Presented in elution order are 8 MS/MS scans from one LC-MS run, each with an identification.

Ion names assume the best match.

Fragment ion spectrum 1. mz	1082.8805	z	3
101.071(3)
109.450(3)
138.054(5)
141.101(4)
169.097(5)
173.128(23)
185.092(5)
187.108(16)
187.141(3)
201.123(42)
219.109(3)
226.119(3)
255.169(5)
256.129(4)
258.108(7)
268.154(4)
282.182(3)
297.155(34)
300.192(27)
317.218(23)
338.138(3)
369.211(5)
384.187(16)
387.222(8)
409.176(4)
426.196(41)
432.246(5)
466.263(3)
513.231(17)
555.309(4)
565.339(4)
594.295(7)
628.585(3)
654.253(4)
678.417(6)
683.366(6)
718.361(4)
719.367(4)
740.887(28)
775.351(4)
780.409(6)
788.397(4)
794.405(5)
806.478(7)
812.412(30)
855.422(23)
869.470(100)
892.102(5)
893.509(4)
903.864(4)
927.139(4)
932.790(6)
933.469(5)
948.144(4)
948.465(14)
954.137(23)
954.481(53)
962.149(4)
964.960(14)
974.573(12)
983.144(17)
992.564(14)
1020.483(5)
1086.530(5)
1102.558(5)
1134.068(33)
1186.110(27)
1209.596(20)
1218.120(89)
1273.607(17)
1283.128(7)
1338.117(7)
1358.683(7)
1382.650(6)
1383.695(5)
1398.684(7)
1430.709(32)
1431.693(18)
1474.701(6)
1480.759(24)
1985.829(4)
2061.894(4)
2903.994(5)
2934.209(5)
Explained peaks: 317.218 = y3 +GIK, 432.246 = y4 +D, 718.361 = y7 +NAT, 855.422 = y8 +H, 1480.759 = y14, 740.887 = y14++, 964.960 = y18++, 1134.068 = y21++ +PLQ, 1218.120 = y23++ +PA, 1430.709 = y27++, 983.144 = y28+++ +S, 201.123 = b2 +SL, 300.192 = b3 +V, 387.222 = b4 +S, 555.309 = b6 +PA, 683.366 = b7 +Q, 812.412 = b8 +E, 1020.483 = y19-NH3++, 1186.110 = y23-CH4SO++, 1209.596 = y23-NH3++, 1273.607 = y24-H2O++, 282.182 = b3-H2O, 369.211 = b4-H2O, 466.263 = b5-H2O, 794.405 = b8-H2O, 173.128 = a2, 141.101 = internal-PA-CO, 169.097 = internal-PA, 185.092 = internal-SP, 187.108 = internal-VS, 226.119 = internal-PQ, 256.129 = internal-SPA, 258.108 = internal-QE, 297.155 = internal-PAQ, 384.187 = internal-SPAQ, 426.196 = internal-PAQE, 101.071 = Q immonium
Putative IDs:
  SLVSPAQEPAPLQTAM(+15.99)EPQTTVVHNATDGIK (90%)

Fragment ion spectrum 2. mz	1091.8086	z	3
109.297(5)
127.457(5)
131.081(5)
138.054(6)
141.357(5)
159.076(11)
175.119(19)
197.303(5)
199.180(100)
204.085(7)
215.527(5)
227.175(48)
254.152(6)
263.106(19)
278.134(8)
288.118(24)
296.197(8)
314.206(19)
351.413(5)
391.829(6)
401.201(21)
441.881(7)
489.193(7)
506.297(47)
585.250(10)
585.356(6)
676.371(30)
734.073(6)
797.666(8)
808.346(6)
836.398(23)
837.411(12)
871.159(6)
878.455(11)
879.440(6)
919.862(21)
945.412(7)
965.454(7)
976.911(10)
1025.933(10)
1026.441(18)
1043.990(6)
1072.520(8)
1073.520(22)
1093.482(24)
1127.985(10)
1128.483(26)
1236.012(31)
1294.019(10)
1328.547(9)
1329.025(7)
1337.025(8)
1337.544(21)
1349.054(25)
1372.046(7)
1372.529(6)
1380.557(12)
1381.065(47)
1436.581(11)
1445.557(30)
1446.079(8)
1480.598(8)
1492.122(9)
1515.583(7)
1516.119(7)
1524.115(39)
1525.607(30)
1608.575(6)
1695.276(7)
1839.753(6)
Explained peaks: 175.119 = y1 +R, 676.371 = y6, 836.398 = y7 +C(+57.02), 965.454 = y8 +E, 1093.482 = y9 +Q, 919.862 = y15++, 1025.933 = y17++ +VI, 1127.985 = y19++ +GF, 1236.012 = y21++ +SE, 1337.025 = y23++ +SD, 1380.557 = y24++ +S, 1480.598 = y26++ +AE, 1524.115 = y27++ +S, 227.175 = b2 +IL, 314.206 = b3 +S, 1328.547 = y23-NH3++, 1372.046 = y24-NH3++, 1436.581 = y25-NH3++, 1492.122 = y27-CH4SO++, 1515.583 = y27-NH3++, 296.197 = b3-H2O, 199.180 = a2, 131.081 = internal-SA-CO, 159.076 = internal-SA, 288.118 = internal-SAE, 401.201 = internal-LSAE, 1026.441 = y17++ iso1, 1128.483 = y19++ iso1
Putative IDs:
  ILSAESSDSEGFVIHDGEC(+57.02)M(+15.99)QEC(+57.02)PSGFIR (90%)

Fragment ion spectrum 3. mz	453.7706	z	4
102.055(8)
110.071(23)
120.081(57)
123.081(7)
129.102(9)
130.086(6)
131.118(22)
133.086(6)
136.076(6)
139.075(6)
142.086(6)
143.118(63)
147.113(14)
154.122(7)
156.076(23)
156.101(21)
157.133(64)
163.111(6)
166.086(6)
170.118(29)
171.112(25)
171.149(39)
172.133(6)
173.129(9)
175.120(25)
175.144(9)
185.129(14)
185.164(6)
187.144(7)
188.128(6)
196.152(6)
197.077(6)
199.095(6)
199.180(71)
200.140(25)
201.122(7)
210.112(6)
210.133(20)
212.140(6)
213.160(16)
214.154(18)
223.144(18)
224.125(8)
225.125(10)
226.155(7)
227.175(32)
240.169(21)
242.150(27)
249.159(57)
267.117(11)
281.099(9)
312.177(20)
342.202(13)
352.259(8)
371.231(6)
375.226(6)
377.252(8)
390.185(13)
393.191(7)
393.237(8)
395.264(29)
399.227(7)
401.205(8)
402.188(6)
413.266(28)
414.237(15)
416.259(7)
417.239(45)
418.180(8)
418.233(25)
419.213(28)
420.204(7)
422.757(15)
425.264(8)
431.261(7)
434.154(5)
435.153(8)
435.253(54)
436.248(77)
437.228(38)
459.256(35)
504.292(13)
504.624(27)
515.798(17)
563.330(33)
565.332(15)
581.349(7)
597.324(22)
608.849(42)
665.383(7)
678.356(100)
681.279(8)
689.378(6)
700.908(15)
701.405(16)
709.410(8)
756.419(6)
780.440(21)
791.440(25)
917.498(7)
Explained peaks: 175.120 = y1 +R, 312.177 = y2 +H, 425.264 = y3 +I, 581.349 = y5 +GV, 709.410 = y6 +Q, 780.440 = y7 +A, 917.498 = y8 +H, 459.256 = y8++, 515.798 = y9++ +L, 565.332 = y10++ +V, 608.849 = y11++ +S, 665.383 = y12++ +L, 700.908 = y13++ +A, 171.112 = b2 +AV, 756.419 = y14-NH3++, 143.118 = a2, 110.071 = H immonium, 701.405 = y13++ iso1
Putative IDs:
  AVLQALSVLHAQGVIHR (99%)

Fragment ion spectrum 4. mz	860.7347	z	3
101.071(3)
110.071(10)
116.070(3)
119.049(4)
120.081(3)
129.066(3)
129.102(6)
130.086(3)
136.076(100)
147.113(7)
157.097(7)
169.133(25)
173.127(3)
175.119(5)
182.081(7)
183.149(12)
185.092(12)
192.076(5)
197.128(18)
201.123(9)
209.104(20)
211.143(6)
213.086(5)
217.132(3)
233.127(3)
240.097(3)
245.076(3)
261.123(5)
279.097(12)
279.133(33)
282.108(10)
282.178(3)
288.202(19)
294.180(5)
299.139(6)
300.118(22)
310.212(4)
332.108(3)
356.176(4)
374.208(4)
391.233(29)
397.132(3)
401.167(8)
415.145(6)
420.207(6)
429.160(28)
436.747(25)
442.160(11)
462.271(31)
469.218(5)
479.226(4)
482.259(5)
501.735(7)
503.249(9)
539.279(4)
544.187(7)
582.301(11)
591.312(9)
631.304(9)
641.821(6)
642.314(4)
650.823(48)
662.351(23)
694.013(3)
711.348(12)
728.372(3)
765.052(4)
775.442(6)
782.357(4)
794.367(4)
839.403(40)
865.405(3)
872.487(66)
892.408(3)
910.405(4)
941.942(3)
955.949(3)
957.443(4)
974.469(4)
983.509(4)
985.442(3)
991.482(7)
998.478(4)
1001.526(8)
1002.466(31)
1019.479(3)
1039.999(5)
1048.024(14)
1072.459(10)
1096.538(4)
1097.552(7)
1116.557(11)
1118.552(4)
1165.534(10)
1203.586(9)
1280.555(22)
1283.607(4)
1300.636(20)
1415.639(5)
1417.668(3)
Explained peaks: 147.113 = y1 +K, 294.180 = y2 +F, 391.233 = y3 +P, 462.271 = y4 +A, 591.312 = y5 +E, 662.351 = y6 +A, 775.442 = y7 +I, 872.487 = y8 +P, 436.747 = y8++, 1001.526 = y9 +E, 1116.557 = y10 +D, 1203.586 = y11 +S, 1300.636 = y12 +P, 650.823 = y12++, 209.104 = b2 +AH, 469.218 = b4 +PY, 582.301 = b5 +L, 711.348 = b6 +E, 356.176 = b6++, 839.403 = b7 +Q, 420.207 = b7++, 1002.466 = b8 +Y, 501.735 = b8++, 1165.534 = b9 +Y, 1280.555 = b10 +D, 129.102 = y1-H2O, 130.086 = y1-NH3, 374.208 = y3-NH3, 983.509 = y9-H2O, 1283.607 = y12-NH3, 641.821 = y12-H2O++, 642.314 = y12-NH3++, 985.442 = b8-NH3, 974.469 = a8, 157.097 = internal-PS-CO, 183.149 = internal-PI-CO, 185.092 = internal-PS, 211.143 = internal-PI, 213.086 = internal-DP, 233.127 = internal-PY-CO, 245.076 = internal-DE, 261.123 = internal-PY, 279.097 = internal-YD, 282.108 = internal-DPS-H2O, 300.118 = internal-DPS, 332.108 = internal-SDE, 415.145 = internal-DPSD, 429.160 = internal-PSDE, 442.160 = internal-YYD, 482.259 = internal-PIAEA, 503.249 = internal-PYLE, 631.304 = internal-PYLEQ, 794.367 = internal-PYLEQY, 101.071 = Q immonium, 110.071 = H immonium, 120.081 = F immonium, 136.076 = Y immonium
Putative IDs:
  AHPYLEQYYDPSDEPIAEAPFK (99%)

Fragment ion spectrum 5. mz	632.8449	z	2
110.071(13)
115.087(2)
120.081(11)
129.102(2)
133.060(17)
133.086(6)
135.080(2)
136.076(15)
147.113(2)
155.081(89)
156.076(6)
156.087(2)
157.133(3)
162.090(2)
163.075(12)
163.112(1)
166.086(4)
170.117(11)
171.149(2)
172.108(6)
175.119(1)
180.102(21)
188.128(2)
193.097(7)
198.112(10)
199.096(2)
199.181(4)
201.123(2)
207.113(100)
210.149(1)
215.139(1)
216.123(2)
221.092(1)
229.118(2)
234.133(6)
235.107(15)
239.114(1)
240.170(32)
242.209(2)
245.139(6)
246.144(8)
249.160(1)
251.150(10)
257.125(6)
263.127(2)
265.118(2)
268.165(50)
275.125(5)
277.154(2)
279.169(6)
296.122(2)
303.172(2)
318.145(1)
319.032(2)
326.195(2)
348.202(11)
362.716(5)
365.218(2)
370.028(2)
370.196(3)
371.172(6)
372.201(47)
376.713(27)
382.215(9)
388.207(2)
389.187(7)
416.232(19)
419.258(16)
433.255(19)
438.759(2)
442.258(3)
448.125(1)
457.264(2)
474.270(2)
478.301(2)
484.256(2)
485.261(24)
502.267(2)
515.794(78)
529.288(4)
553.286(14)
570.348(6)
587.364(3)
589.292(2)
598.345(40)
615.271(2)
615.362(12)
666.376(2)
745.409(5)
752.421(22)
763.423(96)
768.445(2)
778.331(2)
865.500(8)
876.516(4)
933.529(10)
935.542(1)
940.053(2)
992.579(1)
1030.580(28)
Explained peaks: 166.086 = y1 +F, 279.169 = y2 +I, 416.232 = y3 +H, 553.286 = y4 +H, 666.376 = y5 +L, 763.423 = y6 +P, 382.215 = y6++, 876.516 = y7 +I, 438.759 = y7++, 933.529 = y8 +G, 1030.580 = y9 +P, 515.794 = y9++, 235.107 = b2 +SF, 389.187 = b4 +PG, 502.267 = b5 +I, 371.172 = b4-H2O, 484.256 = b5-H2O, 207.113 = a2, 474.270 = a5, 268.165 = internal-PGI, 348.202 = internal-PLH, 365.218 = internal-PGIP, 388.207 = internal-LHH, 478.301 = internal-PGIPL, 485.261 = internal-PLHH, 598.345 = internal-PLHHI, 615.362 = internal-PGIPLH, 110.071 = H immonium, 120.081 = F immonium
Putative IDs:
  SFPGIPLHHIF (99%)

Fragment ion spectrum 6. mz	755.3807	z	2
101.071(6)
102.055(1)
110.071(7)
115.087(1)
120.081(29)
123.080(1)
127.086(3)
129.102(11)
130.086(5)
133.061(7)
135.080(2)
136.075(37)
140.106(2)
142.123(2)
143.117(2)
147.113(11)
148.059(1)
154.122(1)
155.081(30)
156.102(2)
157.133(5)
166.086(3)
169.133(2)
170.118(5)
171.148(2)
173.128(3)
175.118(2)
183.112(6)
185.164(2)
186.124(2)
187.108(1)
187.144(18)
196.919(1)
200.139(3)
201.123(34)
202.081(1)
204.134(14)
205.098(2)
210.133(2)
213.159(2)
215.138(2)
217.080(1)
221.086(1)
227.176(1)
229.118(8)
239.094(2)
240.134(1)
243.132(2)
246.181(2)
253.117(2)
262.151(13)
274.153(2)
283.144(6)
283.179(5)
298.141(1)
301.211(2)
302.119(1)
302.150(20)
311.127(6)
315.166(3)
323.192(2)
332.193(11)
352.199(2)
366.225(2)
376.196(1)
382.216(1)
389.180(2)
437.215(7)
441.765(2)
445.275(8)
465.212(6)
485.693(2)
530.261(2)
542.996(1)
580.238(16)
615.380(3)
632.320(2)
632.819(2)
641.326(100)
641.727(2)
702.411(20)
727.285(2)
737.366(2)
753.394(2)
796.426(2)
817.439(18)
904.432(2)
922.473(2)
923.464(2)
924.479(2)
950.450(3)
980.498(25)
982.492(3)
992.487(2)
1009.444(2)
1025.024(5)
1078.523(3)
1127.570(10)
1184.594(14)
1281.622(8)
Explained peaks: 147.113 = y1 +K, 204.134 = y2 +G, 332.193 = y3 +Q, 445.275 = y4 +L, 615.380 = y6 +GL, 702.411 = y7 +S, 817.439 = y8 +D, 980.498 = y9 +Y, 1127.570 = y10 +F, 1184.594 = y11 +G, 641.326 = y12++ +P, 229.118 = b2 +DI, 530.261 = b5 +PGF, 129.102 = y1-H2O, 130.086 = y1-NH3, 186.124 = y2-H2O, 187.108 = y2-NH3, 315.166 = y3-NH3, 632.320 = y12-H2O++, 632.819 = y12-NH3++, 201.123 = a2, 127.086 = internal-PG-CO, 155.081 = internal-PG, 205.098 = internal-GF, 227.176 = internal-LL, 302.150 = internal-PGF, 465.212 = internal-PGFY, 580.238 = internal-PGFYD, 101.071 = Q immonium, 120.081 = F immonium, 136.075 = Y immonium
Putative IDs:
  DIPGFYDSGLLQGK (99%)

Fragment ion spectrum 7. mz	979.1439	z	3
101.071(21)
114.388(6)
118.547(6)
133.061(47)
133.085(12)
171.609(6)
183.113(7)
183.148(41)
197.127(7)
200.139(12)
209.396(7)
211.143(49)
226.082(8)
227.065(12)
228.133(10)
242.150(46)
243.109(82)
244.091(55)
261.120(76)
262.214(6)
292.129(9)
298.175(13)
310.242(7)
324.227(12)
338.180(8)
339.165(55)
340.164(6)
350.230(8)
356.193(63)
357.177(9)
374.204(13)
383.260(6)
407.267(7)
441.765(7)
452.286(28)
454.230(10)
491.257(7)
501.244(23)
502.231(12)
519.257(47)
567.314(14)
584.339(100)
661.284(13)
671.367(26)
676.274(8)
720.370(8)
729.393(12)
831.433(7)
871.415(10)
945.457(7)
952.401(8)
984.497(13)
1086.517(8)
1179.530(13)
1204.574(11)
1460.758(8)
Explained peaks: 133.061 = y1 +N, 261.120 = y2 +Q, 374.204 = y3 +L, 584.339 = y5 +PL, 671.367 = y6 +S, 228.133 = b2 +QV, 356.193 = b3 +Q, 519.257 = b4 +Y, 729.393 = b6 +PL, 945.457 = b8 +TD, 1179.530 = b10 +M(+15.99)S, 243.109 = y2-H2O, 244.091 = y2-NH3, 357.177 = y3-NH3, 567.314 = y5-NH3, 338.180 = b3-H2O, 339.165 = b3-NH3, 501.244 = b4-H2O, 502.231 = b4-NH3, 101.071 = a1, 200.139 = a2, 491.257 = a4, 183.148 = internal-PL-CO, 211.143 = internal-PL, 242.150 = internal-LQ, 292.129 = internal-QY, 298.175 = internal-SPI, 324.227 = internal-PIL, 452.286 = internal-PLLQ, 661.284 = internal-PLTDM(+15.99)S
Putative IDs:
  QVQYPLTDM(+15.99)SPILTSGDSDISSPLLQN (90%)

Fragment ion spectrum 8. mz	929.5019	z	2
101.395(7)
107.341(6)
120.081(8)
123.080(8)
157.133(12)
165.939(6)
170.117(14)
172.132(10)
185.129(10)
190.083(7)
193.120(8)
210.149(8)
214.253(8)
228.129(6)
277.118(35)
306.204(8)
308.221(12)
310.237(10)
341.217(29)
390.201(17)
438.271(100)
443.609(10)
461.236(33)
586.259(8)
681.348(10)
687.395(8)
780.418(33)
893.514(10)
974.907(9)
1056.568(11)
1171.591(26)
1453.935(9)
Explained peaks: 341.217 = y3 +PPK, 438.271 = y4 +P, 681.348 = y6 +NE, 780.418 = y7 +V, 893.514 = y8 +I, 1056.568 = y9 +Y, 1171.591 = y10 +D, 185.129 = b2 +AI, 461.236 = b4 +FE, 687.395 = b6 +LL, 157.133 = a2, 277.118 = internal-FE, 390.201 = internal-IFE, 120.081 = F immonium
Putative IDs:
  AIFELLDYIVNEPPPK (99%)

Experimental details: Sample from Homo sapiens. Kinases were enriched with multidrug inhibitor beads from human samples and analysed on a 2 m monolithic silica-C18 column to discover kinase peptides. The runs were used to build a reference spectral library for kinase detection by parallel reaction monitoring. These are HCD spectra.